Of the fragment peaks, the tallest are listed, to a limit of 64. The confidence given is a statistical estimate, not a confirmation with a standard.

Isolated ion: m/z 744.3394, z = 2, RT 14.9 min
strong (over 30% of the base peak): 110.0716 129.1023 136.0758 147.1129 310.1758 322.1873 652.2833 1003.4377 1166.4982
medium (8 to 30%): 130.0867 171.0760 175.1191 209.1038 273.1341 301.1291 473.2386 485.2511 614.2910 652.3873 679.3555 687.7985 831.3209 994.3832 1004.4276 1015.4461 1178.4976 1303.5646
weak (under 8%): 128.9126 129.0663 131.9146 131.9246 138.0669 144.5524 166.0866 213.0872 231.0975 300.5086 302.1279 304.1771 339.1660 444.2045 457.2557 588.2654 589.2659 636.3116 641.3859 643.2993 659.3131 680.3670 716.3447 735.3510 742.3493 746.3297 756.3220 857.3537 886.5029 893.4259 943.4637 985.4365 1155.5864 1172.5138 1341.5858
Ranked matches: {"IAHYEQSADYYK": "90%"}
PTMs: none
Monoisotopic mass: 1486.6729 Da
Explained intensity: 77%
Fragment matches: 110.0716 [imm(H)], 129.1023 [y1-H2O], 130.0867 [y1-NH3], 136.0758 [imm(Y)], 147.1129 [y1], 209.1038 [internal AH], 273.1341 [internal HY-CO], 301.1291 [internal HY], 304.1771 [b3-H2O], 310.1758 [y2], 322.1873 [b3], 457.2557 [a4], 473.2386 [y3], 485.2511 [b4], 588.2654 [y4], 614.2910 [b5], 652.2833 [y10 2+], 687.7985 [y11 2+], 742.3493 [b6], 746.3297 [y6], 985.4365 [y8-H2O], 1003.4377 [y8], 1015.4461 [b9], 1166.4982 [y9], 1178.4976 [b10], 1303.5646 [y10], 1341.5858 [b11]

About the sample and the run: The sample derives from Homo sapiens. Sample conditions: run type: fraction series; strain: MHCC97H; material: cells; health: hepatocellular carcinoma; method: Q Exactive, data-dependent LC-MS/MS; fraction: fraction 21. Fragmentation | HCD.